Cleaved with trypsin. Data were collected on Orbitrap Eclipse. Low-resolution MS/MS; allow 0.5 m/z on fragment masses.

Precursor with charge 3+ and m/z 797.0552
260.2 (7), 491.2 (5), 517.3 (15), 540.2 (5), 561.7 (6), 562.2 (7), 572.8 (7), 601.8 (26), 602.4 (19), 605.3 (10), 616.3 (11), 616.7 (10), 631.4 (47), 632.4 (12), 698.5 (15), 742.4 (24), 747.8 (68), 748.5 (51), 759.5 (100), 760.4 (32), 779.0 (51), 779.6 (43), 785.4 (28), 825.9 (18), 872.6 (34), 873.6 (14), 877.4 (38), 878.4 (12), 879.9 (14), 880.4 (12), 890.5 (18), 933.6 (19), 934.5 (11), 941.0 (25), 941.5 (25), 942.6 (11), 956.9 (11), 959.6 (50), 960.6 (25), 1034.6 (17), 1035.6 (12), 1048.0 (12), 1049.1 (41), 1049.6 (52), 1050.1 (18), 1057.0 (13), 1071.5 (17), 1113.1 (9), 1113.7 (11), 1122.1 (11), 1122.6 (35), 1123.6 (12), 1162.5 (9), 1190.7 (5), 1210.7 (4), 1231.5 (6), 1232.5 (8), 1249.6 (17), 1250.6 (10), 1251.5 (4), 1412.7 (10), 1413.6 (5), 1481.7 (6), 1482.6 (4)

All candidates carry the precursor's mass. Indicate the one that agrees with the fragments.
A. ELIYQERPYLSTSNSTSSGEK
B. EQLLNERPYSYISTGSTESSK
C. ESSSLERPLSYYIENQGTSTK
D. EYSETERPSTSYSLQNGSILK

(D)
b and y ion matches: 3 for A, 5 for B, 4 for C and 17 for D.

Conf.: almost certain
Matched peaks: 260.2 [y2], 517.3 [y5], 631.4 [y6], 759.5 [y7], 872.6 [y8], 959.6 [y9], 1122.6 [y10], 562.2 [y10²⁺], 605.3 [y11²⁺], 747.8 [y14²⁺], 825.9 [y15²⁺], 890.5 [y16²⁺], 941.0 [y17²⁺], 1049.1 [y19²⁺], 540.2 [b9²⁺], 879.9 [b15²⁺], 742.4 [y7-NH3], 491.2 [b4-H2O], 877.4 [b7-H2O], 1249.6 [b11-H2O], 1113.1 [b20-H2O²⁺], 1057.0 [b19-NH3²⁺ or b19-H2O²⁺], 632.4 [y6 isotope], 760.4 [y7 isotope], 873.6 [y8 isotope], 960.6 [y9 isotope], 1123.6 [y10 isotope], 1250.6 [b11-H2O isotope]